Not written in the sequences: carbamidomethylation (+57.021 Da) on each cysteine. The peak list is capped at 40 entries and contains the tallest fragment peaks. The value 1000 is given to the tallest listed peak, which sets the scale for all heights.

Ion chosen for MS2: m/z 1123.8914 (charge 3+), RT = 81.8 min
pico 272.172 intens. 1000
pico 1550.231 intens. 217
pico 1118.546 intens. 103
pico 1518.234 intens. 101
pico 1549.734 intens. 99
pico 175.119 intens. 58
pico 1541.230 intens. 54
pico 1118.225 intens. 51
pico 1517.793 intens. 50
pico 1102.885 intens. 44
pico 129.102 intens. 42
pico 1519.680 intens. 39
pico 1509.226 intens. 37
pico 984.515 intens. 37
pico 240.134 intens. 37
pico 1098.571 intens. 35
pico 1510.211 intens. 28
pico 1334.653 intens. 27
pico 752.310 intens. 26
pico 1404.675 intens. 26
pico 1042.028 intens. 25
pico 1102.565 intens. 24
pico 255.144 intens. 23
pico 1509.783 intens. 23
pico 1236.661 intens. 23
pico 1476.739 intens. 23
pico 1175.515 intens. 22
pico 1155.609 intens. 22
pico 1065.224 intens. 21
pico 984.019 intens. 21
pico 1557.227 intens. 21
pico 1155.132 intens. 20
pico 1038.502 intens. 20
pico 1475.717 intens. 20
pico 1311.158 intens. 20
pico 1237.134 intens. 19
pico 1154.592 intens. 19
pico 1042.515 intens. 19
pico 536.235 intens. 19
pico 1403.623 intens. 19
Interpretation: EKYDTDFYILDKYPLAVRPFYTM[Oxidation]PDPR
Posterior probability: 90%
Modified residues: oxidation on M23; Error: +2.9 ppm; Explained intensity: 69%; Bonds covered: 7 of 26; Residues the ladder does not order: E1-D4, T5-D6, F7-Y8, L10-D11, K12-D25
Fragment assignments: 175.12 is y1 +R | 272.17 is y2 +P | 984.02 is y16²⁺ | 1154.59 is y19²⁺ +ILD | 536.24 is b4 | 752.31 is b6 +TD | 1175.52 is b9 +FYI | 1403.62 is b11 +LD | 1549.73 is b25²⁺ | 255.14 is y2-NH3 | 240.13 is b2-H2O | 1155.61 is b19-H2O²⁺ | 1311.16 is b21-NH3²⁺ | 1541.23 is b25-NH3²⁺ | 1118.23 is p-NH3³⁺ | 984.52 is y16²⁺ 13C | 1550.23 is b25²⁺ 13C

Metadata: Species of origin: Homo sapiens. Experimental condition: extract: whole proteome; method: triplex SILAC (light/medium/heavy), basic reversed-phase fractionation, Q Exactive; silac mix: light DMSO, medium lenalidomide 1 uM, heavy lenalidomide 10 uM; fraction: 03. For digestion, trypsin was used. Note that fragmentation was by HCD.